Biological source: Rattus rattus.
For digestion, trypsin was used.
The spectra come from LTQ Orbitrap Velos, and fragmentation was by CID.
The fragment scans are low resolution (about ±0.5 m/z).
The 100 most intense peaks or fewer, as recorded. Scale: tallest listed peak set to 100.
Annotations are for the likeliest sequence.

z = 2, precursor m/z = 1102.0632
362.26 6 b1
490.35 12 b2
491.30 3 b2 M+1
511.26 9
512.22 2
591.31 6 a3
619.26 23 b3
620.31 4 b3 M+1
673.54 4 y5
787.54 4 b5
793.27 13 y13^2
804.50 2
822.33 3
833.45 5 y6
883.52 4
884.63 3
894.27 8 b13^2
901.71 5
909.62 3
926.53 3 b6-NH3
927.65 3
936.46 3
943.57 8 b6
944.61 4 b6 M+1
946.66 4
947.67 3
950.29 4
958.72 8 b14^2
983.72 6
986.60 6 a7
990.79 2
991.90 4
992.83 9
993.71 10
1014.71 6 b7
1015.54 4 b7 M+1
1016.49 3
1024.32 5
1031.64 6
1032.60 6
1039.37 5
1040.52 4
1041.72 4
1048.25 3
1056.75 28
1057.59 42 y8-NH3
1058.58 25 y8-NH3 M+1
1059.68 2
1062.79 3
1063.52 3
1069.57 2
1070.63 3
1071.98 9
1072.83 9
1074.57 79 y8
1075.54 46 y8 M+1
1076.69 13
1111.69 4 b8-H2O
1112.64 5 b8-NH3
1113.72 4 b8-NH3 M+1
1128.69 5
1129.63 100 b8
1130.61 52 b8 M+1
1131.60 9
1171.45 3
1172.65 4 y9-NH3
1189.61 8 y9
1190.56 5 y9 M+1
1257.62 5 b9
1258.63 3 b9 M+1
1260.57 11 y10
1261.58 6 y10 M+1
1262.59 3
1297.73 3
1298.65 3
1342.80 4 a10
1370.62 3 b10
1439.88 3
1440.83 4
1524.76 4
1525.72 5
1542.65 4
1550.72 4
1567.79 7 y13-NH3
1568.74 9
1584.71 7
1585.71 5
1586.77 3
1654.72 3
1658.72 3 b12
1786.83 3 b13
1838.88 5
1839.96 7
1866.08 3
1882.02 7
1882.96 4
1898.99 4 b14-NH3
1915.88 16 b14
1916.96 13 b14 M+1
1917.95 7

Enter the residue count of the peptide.
The peptide has 16 residues.

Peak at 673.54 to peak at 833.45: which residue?
Peak-to-peak difference 159.91; matches cysteine (C) with carbamidomethylation, residue mass 160.03.

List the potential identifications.
- (itraq8)-GQEPARADQLC(cam)QQELR [almost certain, 99%]